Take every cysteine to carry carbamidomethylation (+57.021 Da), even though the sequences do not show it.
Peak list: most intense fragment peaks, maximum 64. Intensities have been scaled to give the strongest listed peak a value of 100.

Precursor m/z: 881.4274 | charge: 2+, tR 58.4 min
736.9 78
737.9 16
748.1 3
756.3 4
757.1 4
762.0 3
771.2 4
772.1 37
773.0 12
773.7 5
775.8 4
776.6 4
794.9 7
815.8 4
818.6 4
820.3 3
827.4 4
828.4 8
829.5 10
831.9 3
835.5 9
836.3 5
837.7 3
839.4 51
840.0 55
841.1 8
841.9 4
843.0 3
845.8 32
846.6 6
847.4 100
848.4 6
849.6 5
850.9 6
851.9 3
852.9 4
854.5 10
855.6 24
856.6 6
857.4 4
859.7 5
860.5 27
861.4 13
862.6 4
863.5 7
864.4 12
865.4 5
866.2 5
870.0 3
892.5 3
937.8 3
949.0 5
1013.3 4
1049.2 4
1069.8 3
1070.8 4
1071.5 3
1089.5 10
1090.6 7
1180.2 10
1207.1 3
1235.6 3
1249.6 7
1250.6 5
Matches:
  YSYVCPDLVKEFNK (60%)
  other (40%)
Fragment annotation: 1089.5 y9, 1249.6 y10, 860.5 y7-NH3, 861.4 y7-NH3 13C, 1090.6 y9 13C, 1250.6 y10 13C

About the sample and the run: The protease used was trypsin. The fragmentation method was CID. The fragment scans are low resolution (about ±0.5 m/z).